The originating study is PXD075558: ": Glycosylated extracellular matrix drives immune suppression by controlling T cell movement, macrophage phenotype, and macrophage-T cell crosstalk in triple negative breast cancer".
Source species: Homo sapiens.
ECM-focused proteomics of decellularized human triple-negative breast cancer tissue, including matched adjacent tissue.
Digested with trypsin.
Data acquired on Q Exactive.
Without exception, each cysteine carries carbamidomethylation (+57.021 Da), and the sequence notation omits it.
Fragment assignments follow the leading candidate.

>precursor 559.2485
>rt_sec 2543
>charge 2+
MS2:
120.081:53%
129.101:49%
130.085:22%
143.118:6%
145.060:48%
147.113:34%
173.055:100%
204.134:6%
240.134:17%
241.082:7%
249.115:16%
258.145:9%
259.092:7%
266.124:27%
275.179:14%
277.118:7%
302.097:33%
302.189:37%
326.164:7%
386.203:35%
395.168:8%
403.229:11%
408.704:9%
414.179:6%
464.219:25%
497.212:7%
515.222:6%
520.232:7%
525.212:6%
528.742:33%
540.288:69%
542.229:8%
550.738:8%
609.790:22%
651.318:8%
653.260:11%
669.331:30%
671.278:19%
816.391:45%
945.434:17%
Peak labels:
147.113  y1
403.229  y3
540.288  y4
669.331  y5
816.391  y6
408.704  y6++
945.434  y7
173.055  b1
302.097  b2
129.101  y1-H2O
130.085  y1-NH3
258.145  y2-NH3
386.203  y3-NH3
651.318  y5-H2O
326.164  y5-H2O++
464.219  y7-H2O++
145.060  a1
550.738  parent-NH3++
266.124  int. HQ
277.118  int. EF
395.168  int. EHQ
414.179  int. FEH
120.081  imm(F)
Hits:
- [Carbamyl]-EEFEHQQK (probable, 90%)
Mods: carbamylation on the N-terminus
Formula: C47H68N14O18
Monoisotopic mass: 1116.4836 Da
Precursor mass error: -1.0 ppm
Backbone bonds with an ion: 6 of 7
Protein: Heat shock cognate 71 kDa protein (HSPA8, P11142)
Position in protein: 590-597
Order taken from the database: none